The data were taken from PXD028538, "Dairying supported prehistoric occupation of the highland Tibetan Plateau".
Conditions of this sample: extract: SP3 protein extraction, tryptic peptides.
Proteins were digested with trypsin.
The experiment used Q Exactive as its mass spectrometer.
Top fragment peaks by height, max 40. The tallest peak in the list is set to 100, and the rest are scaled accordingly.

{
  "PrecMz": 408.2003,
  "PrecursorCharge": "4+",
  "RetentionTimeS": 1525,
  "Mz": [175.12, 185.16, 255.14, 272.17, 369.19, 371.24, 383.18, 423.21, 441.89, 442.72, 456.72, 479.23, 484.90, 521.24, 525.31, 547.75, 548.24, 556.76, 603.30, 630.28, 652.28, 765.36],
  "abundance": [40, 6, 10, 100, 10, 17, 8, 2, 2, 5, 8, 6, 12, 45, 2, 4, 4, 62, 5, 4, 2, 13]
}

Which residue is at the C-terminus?
Arginine (R)

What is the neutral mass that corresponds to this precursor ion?
Neutral mass: 1628.772 Da; formula: (m/z − 1.00728) × 4.

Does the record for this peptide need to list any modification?
Yes, it bears oxidation on M10.

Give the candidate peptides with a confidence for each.
IEDRNHFEAM(ox)VPR (high, 99%)

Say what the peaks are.
y1 at 175.12; y2-NH3 at 255.14; y2 at 272.17; y3 at 371.24; b6++ at 383.18; b7++ at 456.72; b8++ at 521.24; y5-CH4SO at 525.31; b9-H2O++ at 547.75; b9-NH3++ at 548.24; b9++ at 556.76; b10++ at 630.28; b6 at 765.36

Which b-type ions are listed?
b6, b7, b8, b9 and b10.